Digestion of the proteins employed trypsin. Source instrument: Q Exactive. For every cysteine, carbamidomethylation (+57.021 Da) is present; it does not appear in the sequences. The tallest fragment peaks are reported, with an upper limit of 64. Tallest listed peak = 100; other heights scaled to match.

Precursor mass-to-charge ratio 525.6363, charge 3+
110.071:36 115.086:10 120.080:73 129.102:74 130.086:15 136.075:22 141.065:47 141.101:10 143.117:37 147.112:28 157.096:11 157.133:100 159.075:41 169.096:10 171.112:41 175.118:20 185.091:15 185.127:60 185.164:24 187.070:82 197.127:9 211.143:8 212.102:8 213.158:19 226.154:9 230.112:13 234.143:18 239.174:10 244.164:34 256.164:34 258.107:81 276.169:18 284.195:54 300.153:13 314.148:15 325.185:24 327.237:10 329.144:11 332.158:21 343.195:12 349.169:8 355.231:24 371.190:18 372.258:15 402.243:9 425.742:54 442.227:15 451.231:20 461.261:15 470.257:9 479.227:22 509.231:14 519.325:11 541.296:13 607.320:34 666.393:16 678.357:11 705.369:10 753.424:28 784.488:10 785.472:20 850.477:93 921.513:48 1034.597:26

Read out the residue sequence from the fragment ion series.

With m/z 525.6363 and charge 3+, the precursor has a neutral mass of 1573.887 Da.

y series, C-terminal residue first, counted from water plus a proton (19.018):
y1 147.112: +128.094 = K
y2 244.164: +97.052 = P
y3 372.258: +128.094 = K
y4 519.325: +147.067 = F
y5 666.393: +147.068 = F
y6 753.424: +87.031 = S
y7 850.477: +97.053 = P
y8 921.513: +71.036 = A
y9 1034.597: +113.084 = L/I
The last y ion falls 540.30 short of MH+, which corresponds to a gap that this step does not resolve

b ladder, read from the N-terminal end, beginning with a proton (1.007):
b(n) 187.070: +186.063 = a gap that may be W, or A + D, or E + G (this step gives no order)
b(n) 258.107: +71.037 = A
b(n) 371.190: +113.083 = L/I
b(n) 442.227: +71.037 = A
b(n) 541.296: +99.069 = V

These steps get as far as <gap 186.063>ALAVLAPSFFKPK, leaving the gaps open. Each L may be isoleucine.

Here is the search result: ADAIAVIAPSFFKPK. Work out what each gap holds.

Gap 186.063 -> AD (186.064)
Total: 1573.887 Da calculated, 1573.887 Da from the precursor.

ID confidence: 0.99
What each peak is: 120.080 [imm F], 129.102 [y1-H2O], 130.086 [y1-NH3], 141.101 [internal AP-CO], 143.117 [internal AV-CO], 147.112 [y1], 157.096 [internal PS-CO], 157.133 [internal AI-CO], 159.075 [a2], 169.096 [internal AP], 171.112 [internal AV], 185.091 [internal PS], 185.127 [internal AI], 185.164 [internal VI-CO], 187.070 [b2], 213.158 [internal VI], 226.154 [y2-H2O], 230.112 [a3], 244.164 [y2], 256.164 [internal AIA], 258.107 [b3], 276.169 [internal FK], 284.195 [internal IAV], 300.153 [internal DAI], 314.148 [internal PSF-H2O], 325.185 [y5-NH3(2+)], 332.158 [internal PSF], 343.195 [a4], 355.231 [y3-NH3], 371.190 [b4], 372.258 [y3], 425.742 [y7(2+)], 442.227 [b5], 461.261 [y8(2+)], 479.227 [internal PSFF], 519.325 [y4], 541.296 [b6], 607.320 [internal PSFFK], 666.393 [y5], 753.424 [y6], 850.477 [y7], 921.513 [y8], 1034.597 [y9]